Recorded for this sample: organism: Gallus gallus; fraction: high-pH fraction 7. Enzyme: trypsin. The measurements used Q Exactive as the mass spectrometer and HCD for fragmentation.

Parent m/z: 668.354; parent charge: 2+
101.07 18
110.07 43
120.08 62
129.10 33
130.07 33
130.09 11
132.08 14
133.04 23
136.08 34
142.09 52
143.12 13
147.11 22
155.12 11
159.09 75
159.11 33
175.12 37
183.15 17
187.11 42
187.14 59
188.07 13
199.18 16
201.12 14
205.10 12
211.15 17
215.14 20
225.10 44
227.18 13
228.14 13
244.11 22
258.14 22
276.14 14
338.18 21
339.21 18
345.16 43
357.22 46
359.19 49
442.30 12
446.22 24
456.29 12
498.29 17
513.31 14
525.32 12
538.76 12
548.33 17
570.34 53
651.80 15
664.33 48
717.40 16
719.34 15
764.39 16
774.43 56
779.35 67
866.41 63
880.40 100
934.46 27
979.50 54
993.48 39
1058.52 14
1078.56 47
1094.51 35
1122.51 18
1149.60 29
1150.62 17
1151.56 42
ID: K[Carboxymethyl]AVIFC[Carbamidomethyl]LSPDK
Chance of being right: 75%
Neutral mass: 1334.693 Da
Ion assignments: 120.08 -> immonium F, 129.10 -> y(1)-H2O+, 130.09 -> y(1)-NH3+, 133.04 -> immonium C(cam), 147.11 -> y(1)+, 159.11 -> a(1)+, 258.14 -> b(2)+, 339.21 -> b(3)-H2O+, 357.22 -> b(3)+, 359.19 -> y(3)+, 446.22 -> y(4)+, 719.34 -> y(6)+, 866.41 -> y(7)+, 979.50 -> y(8)+, 1078.56 -> y(9)+, 1149.60 -> y(10)+